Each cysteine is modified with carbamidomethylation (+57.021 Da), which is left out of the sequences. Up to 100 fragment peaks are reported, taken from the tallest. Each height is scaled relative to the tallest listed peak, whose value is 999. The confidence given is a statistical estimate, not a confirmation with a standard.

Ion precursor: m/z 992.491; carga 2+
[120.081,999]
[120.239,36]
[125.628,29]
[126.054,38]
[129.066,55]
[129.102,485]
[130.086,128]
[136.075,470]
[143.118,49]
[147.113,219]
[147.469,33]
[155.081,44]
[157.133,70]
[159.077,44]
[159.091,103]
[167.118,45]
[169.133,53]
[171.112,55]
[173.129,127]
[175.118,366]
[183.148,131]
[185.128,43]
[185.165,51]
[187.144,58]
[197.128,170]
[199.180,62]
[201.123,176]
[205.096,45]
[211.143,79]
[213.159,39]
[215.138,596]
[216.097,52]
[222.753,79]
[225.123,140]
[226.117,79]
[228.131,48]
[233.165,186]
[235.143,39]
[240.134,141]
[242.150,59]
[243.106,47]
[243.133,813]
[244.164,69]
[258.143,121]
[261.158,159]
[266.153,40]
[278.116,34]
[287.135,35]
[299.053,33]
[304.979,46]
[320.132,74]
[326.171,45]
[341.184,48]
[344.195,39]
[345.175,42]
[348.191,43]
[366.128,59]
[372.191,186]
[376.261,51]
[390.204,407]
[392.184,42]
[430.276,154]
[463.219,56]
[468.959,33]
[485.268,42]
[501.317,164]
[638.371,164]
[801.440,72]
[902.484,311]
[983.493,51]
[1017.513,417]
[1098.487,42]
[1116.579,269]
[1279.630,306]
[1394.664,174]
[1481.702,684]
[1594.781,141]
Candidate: ELFISDYVDTYHAAALR - very strong
Modifications: none | Elemental formula: C91H134N22O28 | Theoretical neutral mass: 1982.9738 Da | Share of listed intensity explained: 70% | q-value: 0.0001 | Protein match: Arginine-glutamic acid dipeptide repeats protein (Rere, Q80TZ9) | Precursor neutral mass: 1982.967 Da
Matched peaks: y1 at 175.118; y4 at 430.276; y5 at 501.317; y6 at 638.371; y7 at 801.440; y8 at 902.484; y9 at 1017.513; y10 at 1116.579; y11 at 1279.630; y12 at 1394.664; y13 at 1481.702; y14 at 1594.781; b2 at 243.133; b3 at 390.204; b2-18 at 225.123; b3-18 at 372.191; b4-18 at 485.268; a2 at 215.138; precursor-18^2 at 983.493; internal AL-28 at 157.133; internal IS-28 at 173.129; internal AL at 185.128; internal IS at 201.123; internal LF-28 at 233.165; internal LF at 261.158; internal FIS at 348.191; internal SDY at 366.128; internal FISD at 463.219; imm(F) at 120.081; imm(Y) at 136.075

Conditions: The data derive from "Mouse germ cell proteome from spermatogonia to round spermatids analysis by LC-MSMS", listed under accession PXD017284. Species: Mus musculus. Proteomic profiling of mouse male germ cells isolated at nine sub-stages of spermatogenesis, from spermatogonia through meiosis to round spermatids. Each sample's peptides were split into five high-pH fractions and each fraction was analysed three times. Sample details: material: male germ cells; fraction: fraction 3. Protein digestion was performed with trypsin. Peptides were fragmented with HCD and the spectra were recorded on Q Exactive HF.